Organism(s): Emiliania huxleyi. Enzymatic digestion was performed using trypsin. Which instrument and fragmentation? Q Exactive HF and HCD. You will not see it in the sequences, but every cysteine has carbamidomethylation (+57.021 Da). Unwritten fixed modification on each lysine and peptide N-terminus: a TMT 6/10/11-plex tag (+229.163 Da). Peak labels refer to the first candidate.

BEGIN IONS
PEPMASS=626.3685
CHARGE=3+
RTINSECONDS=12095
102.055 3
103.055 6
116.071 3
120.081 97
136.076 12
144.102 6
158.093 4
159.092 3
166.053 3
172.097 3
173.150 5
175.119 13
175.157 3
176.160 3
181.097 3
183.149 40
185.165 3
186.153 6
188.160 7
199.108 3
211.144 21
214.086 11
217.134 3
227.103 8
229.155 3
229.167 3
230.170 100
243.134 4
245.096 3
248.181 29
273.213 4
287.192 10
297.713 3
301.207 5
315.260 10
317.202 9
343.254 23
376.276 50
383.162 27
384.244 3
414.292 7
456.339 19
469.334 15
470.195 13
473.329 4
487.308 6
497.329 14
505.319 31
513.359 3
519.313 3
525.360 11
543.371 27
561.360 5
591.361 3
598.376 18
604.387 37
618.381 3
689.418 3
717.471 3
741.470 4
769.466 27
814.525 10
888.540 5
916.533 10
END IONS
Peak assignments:
* 376.276 = y1 +K
* 505.319 = y2 +E
* 604.387 = y3 +V
* 717.471 = y4 +L
* 814.525 = y5 +P
* 343.254 = b1 +L
* 456.339 = b2 +L
* 543.371 = b3 +S
* 769.466 = b5 +PE
* 916.533 = b6 +F
* 487.308 = y2-H2O
* 525.360 = b3-H2O
* 315.260 = a1
* 741.470 = a5
* 888.540 = a6
* 183.149 = internal-PL-CO
* 199.108 = internal-PE-CO
* 211.144 = internal-PL
* 227.103 = internal-PE
* 245.096 = internal-M[Oxidation]P
* 102.055 = imm. E
* 120.081 = imm. F
* 230.170 = intact tag
Assignment: LLSPEFM[Oxidation]PLVEK (0.99)
Modifications: oxidation on M7 | Elemental formula: C82[13C]8H147N15[15N]2O23S | Theoretical neutral mass: 1876.0786 Da | Mass error: +2.7 ppm | Matched intensity: 65% | Bond coverage: 10 of 11 | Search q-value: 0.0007